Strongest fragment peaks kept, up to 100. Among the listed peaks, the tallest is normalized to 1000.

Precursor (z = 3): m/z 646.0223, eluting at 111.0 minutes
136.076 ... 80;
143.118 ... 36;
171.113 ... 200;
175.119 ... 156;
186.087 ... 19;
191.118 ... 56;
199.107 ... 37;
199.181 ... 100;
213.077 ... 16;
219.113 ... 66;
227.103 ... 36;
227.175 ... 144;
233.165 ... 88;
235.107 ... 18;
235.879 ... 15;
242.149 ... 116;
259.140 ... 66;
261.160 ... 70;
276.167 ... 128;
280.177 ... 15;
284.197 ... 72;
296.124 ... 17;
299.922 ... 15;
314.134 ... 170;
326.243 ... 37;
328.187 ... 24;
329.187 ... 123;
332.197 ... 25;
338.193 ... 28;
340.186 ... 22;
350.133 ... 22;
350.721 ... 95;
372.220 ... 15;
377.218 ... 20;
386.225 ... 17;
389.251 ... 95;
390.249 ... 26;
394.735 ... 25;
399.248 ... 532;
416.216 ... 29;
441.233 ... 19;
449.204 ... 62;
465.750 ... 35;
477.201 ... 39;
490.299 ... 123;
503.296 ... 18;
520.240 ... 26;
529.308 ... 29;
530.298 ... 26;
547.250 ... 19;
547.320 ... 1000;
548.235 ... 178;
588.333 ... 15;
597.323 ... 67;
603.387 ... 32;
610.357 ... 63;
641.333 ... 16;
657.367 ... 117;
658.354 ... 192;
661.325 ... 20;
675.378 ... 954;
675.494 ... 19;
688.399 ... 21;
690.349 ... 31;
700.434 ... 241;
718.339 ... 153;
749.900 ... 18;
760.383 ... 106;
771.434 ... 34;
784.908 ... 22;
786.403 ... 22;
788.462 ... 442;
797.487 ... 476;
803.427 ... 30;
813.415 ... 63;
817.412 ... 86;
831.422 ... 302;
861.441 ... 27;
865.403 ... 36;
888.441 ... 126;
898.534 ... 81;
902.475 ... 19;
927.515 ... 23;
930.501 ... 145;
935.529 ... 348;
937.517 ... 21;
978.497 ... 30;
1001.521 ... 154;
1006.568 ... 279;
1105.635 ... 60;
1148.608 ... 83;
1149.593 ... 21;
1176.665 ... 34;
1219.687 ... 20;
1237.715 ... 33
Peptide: IGLPTDYAVAFLQGTLTR
Match confidence: secure
Chemical formula: C89H142N22O26 | Explained intensity: 69% | Bonds covered: 14 of 17 | Source protein: Transcriptional regulator, LysR family (Pden_1020, A1B0T7) | Species: Paracoccus denitrificans | Observed mass: 1935.045 Da | Order not shown by the fragments: I1-G2, P4-D6
Explained peaks: imm. Y 136.076, a2 143.118, b2 171.113, y1 175.119, int QG 186.087, int AF-CO 191.118, int PT 199.107, int AF 219.113, int FL-CO 233.165, int YA 235.107, int LQ 242.149, y2-NH3 259.140, int FL 261.160, y2 276.167, b3 284.197, int PTD-H2O 296.124, int PTD 314.134, y6-H2O++ 329.187, int AFL 332.197, y6++ 338.193, int DYA 350.133, y3-NH3 372.220, y7-NH3++ 386.225, y3 389.251, y7++ 394.735, int DYAV 449.204, int PTDY 477.201, y4 490.299, y5-H2O 529.308, y5-NH3 530.298, y5 547.320, int PTDYA 548.235, b6 597.323, y6-H2O 657.367, y6-NH3 658.354, y6 675.378, b7 760.383, y7-NH3 771.434, y7 788.462, a8 803.427, b8-H2O 813.415, b8 831.422, b9 930.501, y8 935.529, b10 1001.521, y9 1006.568, y10 1105.635, b11 1148.608, y11 1176.665
Probable co-eluting peptide: LLVLDFPELTPPTLITR, charge 3, m/z 646.72; its peaks: b2 227.175, b3 326.243, y6 700.434, y7 797.487, y8 898.534, b8 927.515, y11 1237.715

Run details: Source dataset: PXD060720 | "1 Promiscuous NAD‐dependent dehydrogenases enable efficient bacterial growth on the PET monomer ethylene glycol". organism=Paracoccus denitrificans SD1. Recorded for this sample: material: cells. Enzymatic digestion was performed using trypsin. Instrument: Orbitrap Exploris 480 (fragmentation by HCD).